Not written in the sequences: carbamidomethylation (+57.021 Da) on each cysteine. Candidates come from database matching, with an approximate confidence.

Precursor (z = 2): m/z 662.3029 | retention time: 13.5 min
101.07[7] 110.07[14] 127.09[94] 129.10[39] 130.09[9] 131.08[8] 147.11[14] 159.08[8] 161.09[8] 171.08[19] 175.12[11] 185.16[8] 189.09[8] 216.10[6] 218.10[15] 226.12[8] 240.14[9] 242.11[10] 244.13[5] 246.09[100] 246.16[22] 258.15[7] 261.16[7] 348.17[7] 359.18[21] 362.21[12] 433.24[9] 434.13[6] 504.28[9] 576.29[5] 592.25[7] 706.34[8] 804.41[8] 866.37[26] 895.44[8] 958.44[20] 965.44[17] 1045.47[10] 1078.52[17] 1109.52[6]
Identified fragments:
147.11  y1 +K
261.16  y2 +N
362.21  y3 +T
433.24  y4 +A
504.28  y5 +A
706.34  y7 +SD
866.37  y8 +C
965.44  y9 +V
1078.52  y10 +L
246.09  b2 +[+43.0058]-AM
359.18  b3 +L
129.10  y1-H2O
130.09  y1-NH3
244.13  y2-NH3
218.10  a2
216.10  internal-TN
434.13  internal-CSDA
Suggested sequence: [+43.0058]-AMLVCSDAATNK
P(correct): 99%
Modified residues: carbamylation on the N-terminus; Chemical formula: C52H90N16O20S2; Theoretical neutral mass: 1322.5959 Da; Error: -3.5 ppm; Intensity explained: 51%; Bonds covered: 9 of 11; Source protein: Semaphorin-7A (SEMA7A, O75326); Residues whose order the peaks leave open: A1-M2, S6-D7

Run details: Biological source: Homo sapiens. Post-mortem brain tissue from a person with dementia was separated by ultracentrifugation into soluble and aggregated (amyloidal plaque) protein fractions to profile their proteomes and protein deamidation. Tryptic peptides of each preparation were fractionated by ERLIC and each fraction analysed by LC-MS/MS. Experimental condition: run type: fraction series; material: post-mortem brain tissue; clinical group: dementia; fraction: ERLIC fraction 07. Peptides were produced with trypsin as the protease. Fragmentation = HCD.